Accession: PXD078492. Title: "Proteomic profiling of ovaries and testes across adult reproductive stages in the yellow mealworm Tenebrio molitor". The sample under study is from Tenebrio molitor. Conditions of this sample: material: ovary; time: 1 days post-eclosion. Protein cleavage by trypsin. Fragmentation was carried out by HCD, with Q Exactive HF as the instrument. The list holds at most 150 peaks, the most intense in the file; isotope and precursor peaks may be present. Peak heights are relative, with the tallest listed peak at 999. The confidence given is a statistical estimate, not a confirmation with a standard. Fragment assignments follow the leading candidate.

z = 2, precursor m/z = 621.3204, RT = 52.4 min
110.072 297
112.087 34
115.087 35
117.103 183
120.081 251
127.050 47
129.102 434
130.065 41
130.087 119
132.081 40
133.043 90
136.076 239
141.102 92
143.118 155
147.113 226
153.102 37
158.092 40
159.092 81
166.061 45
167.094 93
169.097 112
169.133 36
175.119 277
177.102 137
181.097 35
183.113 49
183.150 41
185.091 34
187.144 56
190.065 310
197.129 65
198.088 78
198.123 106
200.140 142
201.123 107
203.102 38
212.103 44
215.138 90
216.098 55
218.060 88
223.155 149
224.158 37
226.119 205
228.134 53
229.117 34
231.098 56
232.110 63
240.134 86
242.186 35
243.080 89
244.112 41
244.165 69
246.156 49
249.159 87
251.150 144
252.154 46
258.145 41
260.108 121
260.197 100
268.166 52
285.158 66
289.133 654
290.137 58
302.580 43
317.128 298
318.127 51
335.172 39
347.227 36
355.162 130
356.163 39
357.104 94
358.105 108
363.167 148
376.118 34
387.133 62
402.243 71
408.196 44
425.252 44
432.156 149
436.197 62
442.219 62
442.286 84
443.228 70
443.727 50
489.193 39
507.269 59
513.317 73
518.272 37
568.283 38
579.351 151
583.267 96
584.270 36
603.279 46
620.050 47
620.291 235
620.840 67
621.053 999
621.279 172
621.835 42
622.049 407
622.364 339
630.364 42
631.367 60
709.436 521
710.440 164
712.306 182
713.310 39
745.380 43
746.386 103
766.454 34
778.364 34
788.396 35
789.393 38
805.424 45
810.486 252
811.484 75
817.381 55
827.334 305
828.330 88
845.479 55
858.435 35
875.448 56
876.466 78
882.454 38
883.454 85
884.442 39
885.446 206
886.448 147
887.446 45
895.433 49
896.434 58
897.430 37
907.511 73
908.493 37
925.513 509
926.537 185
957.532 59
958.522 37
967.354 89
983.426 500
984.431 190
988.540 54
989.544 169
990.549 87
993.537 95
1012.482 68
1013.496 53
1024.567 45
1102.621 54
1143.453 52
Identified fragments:
175.119 y(1) +R
246.156 y(2) +A
513.317 y(5) +APV
709.436 y(7) +PV
810.486 y(8) +T
925.513 y(9) +D
218.060 b(1) +(+57.02)-C(+57.02)
317.128 b(2) +V
432.156 b(3) +D
158.092 y(1)-NH3
425.252 y(4)-NH3
908.493 y(9)-NH3
190.065 a(1)
289.133 a(2)
268.166 int PVA
112.087 imm. R-NH3
133.043 imm. C(cam)
290.137 a(2) M+1
710.440 y(7) M+1
811.484 y(8) M+1
Ranking:
1. (+57.02)-C(+57.02)VDTPVAPVAR: 90%
Modified residues: carbamidomethylation on the N-terminus and carbamidomethylation on C1 | Chemical formula: C52H88N16O17S | Calculated mass: 1240.6234 Da | Error: +2.3 ppm | Share of listed intensity explained: 22% | Cleavages seen: 7 of 10 | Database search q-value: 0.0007 | Source protein: Uncharacterized protein (GEV33_005291, A0A8J6HN71) | Position in protein: 486-496 | Measured neutral mass: 1240.626 Da